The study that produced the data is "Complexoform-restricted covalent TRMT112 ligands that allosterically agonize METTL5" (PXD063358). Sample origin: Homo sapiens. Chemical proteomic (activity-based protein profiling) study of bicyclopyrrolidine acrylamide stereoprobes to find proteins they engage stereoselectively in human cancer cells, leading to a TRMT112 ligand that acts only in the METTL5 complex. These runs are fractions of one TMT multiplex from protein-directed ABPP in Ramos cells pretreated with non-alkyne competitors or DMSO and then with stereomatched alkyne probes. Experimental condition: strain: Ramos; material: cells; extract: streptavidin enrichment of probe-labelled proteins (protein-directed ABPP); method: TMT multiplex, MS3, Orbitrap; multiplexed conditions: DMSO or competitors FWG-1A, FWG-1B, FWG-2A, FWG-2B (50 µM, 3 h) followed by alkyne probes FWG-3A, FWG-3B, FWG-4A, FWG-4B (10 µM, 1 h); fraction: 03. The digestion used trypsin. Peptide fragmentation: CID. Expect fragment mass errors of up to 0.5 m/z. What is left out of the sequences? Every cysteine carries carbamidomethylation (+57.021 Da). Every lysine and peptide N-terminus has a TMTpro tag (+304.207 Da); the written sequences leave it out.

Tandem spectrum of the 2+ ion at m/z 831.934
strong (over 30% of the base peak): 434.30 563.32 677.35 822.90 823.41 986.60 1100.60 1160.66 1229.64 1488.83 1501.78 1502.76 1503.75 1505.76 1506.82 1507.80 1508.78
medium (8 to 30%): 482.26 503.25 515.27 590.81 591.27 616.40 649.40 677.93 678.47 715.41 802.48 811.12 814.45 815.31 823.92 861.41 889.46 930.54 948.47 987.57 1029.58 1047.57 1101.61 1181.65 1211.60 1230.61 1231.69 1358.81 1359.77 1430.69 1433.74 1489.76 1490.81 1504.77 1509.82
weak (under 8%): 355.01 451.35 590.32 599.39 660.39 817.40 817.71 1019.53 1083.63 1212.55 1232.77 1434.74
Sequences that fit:
1. EENPSSVLAQER, near certain
Modified residues: only the fixed ones; Elemental formula: C63[13C]7H116N18[15N]2O26; Calculated monoisotopic mass: 1661.8545 Da; Matched intensity: 51%; Bond coverage: 11 of 11; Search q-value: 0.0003; Taxon: Homo sapiens; Measured neutral mass: 1661.853 Da; Stretches of unproven order: none
What each peak is:
434.30	b1
503.25	y4
563.32	b2
599.39	y5-NH3
616.40	y5
649.40	a3
660.39	b3-NH3
677.35	b3
715.41	y6
802.48	y7
822.90	prec-H2O 2+
861.41	b5
889.46	y8
930.54	b6-H2O
948.47	b6
986.60	y9
987.57	y9 13C
1019.53	a7
1029.58	b7-H2O
1047.57	b7
1083.63	y10-NH3
1100.60	y10
1101.61	y10 13C
1160.66	b8
1211.60	y11-H2O
1229.64	y11
1230.61	y11 13C
1231.69	b9
1232.77	b9 13C
1359.77	b10
1488.83	b11
1489.76	b11 13C